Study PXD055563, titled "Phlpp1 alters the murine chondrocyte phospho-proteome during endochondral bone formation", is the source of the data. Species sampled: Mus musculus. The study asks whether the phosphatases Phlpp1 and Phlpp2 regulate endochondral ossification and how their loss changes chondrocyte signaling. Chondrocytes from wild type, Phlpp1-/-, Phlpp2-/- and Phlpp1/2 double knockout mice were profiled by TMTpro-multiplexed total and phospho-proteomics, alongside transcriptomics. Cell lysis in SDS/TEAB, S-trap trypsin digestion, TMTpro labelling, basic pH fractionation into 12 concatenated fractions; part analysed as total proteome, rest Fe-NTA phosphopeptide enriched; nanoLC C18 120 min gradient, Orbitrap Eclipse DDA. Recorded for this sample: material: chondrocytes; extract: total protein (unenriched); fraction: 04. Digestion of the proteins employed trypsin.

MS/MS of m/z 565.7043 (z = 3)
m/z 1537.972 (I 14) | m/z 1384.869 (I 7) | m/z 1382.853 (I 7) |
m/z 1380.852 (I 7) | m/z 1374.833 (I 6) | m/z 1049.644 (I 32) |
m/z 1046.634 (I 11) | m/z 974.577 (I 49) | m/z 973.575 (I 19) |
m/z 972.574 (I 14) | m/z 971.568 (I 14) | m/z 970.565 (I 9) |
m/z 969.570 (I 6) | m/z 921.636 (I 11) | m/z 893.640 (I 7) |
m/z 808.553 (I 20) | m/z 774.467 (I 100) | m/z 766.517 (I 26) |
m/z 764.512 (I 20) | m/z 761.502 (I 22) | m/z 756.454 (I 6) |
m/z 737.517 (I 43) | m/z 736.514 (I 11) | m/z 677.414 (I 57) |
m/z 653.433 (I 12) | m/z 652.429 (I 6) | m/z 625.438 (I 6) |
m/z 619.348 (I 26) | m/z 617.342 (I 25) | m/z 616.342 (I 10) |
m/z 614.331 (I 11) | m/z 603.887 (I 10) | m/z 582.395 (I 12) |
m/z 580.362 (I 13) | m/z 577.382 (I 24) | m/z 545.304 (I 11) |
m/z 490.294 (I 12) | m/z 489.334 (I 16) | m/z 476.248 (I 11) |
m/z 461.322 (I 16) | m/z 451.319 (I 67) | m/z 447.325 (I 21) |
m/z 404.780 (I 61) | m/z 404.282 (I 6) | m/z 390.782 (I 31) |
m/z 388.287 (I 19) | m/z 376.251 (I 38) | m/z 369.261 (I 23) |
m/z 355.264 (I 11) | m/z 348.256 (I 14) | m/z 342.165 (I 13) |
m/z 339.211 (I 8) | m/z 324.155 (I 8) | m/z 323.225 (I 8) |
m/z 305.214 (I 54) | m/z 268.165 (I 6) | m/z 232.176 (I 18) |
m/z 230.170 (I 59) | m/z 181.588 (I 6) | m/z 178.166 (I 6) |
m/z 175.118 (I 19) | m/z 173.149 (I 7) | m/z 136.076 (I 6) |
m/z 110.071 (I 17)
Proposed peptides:
1) [TMTpro]-K[TMTpro]ALPPEK[TMTpro], 0.99
Modifications: a TMTpro tag on the N-terminus, a TMTpro tag on K1 and a TMTpro tag on K7
Molecular formula: C60[13C]21H138N12[15N]6O19
Monoisotopic mass: 1694.0912 Da
Explained intensity: 39%
Bond coverage: 6 of 6
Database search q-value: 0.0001
Source protein: Heterogeneous nuclear ribonucleoprotein U (Hnrnpu, Q8VEK3)
Location: 651-657
Species: Mus musculus
Neutral mass: 1694.091 Da
Assignments: 305.214 intact tag | 324.155 int. PPE | 339.211 y3²⁺ | 369.261 b1²⁺ | 404.780 b2²⁺ | 451.319 y1 | 461.322 b3²⁺ | 580.362 y2 | 677.414 y3 | 737.517 b1 | 756.454 y4-H2O | 774.467 y4 | 808.553 b2 | 893.640 a3 | 921.636 b3